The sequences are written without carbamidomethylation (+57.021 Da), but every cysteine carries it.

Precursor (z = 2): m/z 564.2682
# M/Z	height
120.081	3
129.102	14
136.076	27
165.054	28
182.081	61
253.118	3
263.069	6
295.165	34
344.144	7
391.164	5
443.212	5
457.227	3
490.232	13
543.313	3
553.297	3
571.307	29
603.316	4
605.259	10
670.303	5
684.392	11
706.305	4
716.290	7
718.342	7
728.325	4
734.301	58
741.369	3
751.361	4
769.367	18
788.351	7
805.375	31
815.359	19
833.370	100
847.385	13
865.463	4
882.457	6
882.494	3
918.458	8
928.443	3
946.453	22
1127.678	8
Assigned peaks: y1 at 182.08; y2 at 295.17; y7 at 865.46; b2 at 263.07; b3 at 391.16; b4 at 490.23; b5 at 605.26; b6 at 734.30; b7 at 833.37; b8 at 946.45; b6-64 at 670.30; b6-18 at 716.29; b7-64 at 769.37; b7-18 at 815.36; b8-64 at 882.46; b8-18 at 928.44; a6 at 706.31; a7 at 805.38; a8 at 918.46; internal-VDE at 344.14; internal-VDEV at 443.21; internal-DEVL at 457.23; imm. Y at 136.08
Putative peptide: DM(ox)KVDEVLY - 99%
Formula: C49H78N10O18S | Theoretical neutral mass: 1126.5216 Da | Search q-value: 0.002 | Precursor neutral mass: 1126.522 Da

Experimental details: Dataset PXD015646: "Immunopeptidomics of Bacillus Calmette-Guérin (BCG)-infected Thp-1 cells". The sample: organism: Homo sapiens infected with Mycobacterium bovis BCG; strain: THP-1; material: macrophage-like cells (PMA-differentiated); treatment: infection with BCG-GFP; extract: HLA class I-bound peptides (W6/32 immunoprecipitation); fraction: pooled even HPLC fractions. Which protease was used? None; the peptides were measured undigested. Measured on Orbitrap Fusion Lumos.